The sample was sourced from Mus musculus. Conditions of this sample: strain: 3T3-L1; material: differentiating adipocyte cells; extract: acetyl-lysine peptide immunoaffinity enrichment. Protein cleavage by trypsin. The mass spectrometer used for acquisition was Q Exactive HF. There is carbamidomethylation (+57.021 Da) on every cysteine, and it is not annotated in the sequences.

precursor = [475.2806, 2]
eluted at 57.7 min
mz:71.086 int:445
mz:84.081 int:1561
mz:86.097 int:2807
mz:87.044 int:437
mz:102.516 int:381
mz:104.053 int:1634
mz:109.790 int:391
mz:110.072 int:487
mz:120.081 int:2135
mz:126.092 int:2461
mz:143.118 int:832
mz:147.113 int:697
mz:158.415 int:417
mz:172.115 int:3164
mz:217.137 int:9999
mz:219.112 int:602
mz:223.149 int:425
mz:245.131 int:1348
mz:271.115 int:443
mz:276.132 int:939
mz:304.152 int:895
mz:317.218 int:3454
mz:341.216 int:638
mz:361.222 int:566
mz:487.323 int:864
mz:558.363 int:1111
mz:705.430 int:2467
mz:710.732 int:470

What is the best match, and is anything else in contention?
MIFAGIK(ac)K - 98%

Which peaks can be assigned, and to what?
84.081 [immonium K-17]; 86.097 [immonium L/I]; 104.053 [immonium M]; 120.081 [immonium F]; 126.092 [immonium K(ac)-17]; 143.118 [immonium K(ac)]; 147.113 [y1]; 217.137 [a2]; 219.112 [int(FA)]; 245.131 [b2]; 276.132 [int(FAG)]; 317.218 [y2]; 341.216 [int(GIK(ac))]; 487.323 [y4]; 558.363 [y5]; 705.430 [y6]

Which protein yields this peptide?
Cytochrome c, testis-specific (Cyct, P00015), residues 81 to 88; it is shared, with other genes numbering 3.

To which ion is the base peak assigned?
mz=217.137; ion=a2; description=the first 2 residues (MI), charge 1+, minus CO

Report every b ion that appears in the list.
b2.

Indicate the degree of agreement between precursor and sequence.
Compared with the calculated m/z (475.2806), the error amounts to 0.0 ppm.